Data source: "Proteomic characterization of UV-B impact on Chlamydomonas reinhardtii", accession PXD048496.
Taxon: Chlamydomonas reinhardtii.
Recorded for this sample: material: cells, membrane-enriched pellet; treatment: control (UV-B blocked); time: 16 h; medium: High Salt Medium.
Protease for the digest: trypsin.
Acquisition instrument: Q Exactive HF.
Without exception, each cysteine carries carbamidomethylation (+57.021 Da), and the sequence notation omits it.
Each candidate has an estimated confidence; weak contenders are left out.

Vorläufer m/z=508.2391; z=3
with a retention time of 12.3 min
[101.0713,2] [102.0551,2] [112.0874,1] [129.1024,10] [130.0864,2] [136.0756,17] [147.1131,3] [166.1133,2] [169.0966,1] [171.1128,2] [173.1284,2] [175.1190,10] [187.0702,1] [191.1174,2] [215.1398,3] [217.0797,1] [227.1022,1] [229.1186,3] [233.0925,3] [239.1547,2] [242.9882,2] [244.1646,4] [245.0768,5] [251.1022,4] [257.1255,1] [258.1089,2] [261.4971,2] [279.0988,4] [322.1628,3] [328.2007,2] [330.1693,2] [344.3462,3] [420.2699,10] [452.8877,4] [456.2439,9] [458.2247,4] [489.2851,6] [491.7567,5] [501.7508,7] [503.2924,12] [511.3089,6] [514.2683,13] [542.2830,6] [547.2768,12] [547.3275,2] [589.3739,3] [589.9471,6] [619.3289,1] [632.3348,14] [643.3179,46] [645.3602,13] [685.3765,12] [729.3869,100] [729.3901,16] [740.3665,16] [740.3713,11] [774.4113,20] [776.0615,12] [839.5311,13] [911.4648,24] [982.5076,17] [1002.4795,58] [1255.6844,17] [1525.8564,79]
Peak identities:
175.1190  y1
503.2924  y4
632.3348  y5
729.3901  y6
1002.4795  y9
501.7508  y9(2+)
279.0988  b2
251.1022  a2
458.2247  internal-EEKA
102.0551  immonium E
112.0874  immonium R-NH3
136.0756  immonium Y
Rank 1: YDEIDSAPEEKAR (confident, 99%)
Modifications: none; Formula: C64H99N17O26; Precursor mass error: +0.5 ppm; Bonds covered: 6 of 12; Protein: Elongation factor Tu, chloroplastic (tufA, P17746); Residues: 47-59; Measured neutral mass: 1521.695 Da; Residues whose order the peaks leave open: Y1-D2, E3-I4, D5-A7, E10-A12